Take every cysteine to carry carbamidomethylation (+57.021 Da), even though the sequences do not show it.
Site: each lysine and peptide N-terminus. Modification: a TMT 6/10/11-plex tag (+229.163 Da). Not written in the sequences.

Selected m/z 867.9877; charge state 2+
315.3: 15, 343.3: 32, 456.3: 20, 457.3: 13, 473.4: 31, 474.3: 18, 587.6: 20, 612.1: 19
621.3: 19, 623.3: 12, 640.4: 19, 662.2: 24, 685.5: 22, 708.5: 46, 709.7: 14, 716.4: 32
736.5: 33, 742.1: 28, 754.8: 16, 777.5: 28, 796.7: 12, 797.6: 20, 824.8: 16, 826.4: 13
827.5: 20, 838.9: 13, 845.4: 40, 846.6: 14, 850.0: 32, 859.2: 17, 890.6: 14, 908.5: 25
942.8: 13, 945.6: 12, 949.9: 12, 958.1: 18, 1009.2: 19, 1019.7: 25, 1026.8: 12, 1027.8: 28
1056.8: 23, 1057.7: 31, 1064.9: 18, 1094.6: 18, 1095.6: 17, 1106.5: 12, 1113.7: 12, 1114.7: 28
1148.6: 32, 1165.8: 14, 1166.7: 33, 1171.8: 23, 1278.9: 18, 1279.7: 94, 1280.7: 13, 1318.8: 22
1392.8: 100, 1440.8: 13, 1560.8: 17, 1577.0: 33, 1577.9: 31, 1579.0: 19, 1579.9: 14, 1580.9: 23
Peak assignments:
315.3,a1
343.3,b1
456.3,b2
587.6,b3
640.4,y10++
716.4,b4
777.5,y6
827.5,b5-H2O
845.4,b5
846.6,b5 iso1
859.2,prec-H2O++
890.6,y7
1019.7,y8
1057.7,b7
1148.6,y9
1171.8,b8
1279.7,y10
1280.7,y10 iso1
1318.8,b9
1392.8,y11
1560.8,b11
Best match: LLMEELVNFIER (prob. 99%)
Modified residues: only the fixed ones; Monoisotopic mass: 1733.9589 Da; Error: +1.1 ppm; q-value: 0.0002; Protein match: Integrator complex subunit 9 (INTS9, Q9NV88); Protein's organism: Homo sapiens; Measured neutral mass: 1733.961 Da

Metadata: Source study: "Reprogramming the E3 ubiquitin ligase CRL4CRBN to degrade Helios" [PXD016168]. Sample source (organism): Homo sapiens. Sample conditions: run type: fraction series; strain: Jurkat; material: cells; health: T-cell acute lymphoblastic leukemia cell line; time: 4 hours; tmt channels: vehicle (DMSO) x3, ALV1 1 µM, ALV2 1 µM; fraction: 16. The protein sample was treated with trypsin for digestion. Instrument: Orbitrap Fusion Lumos, CID. Low-resolution MS/MS; allow 0.5 m/z on fragment masses.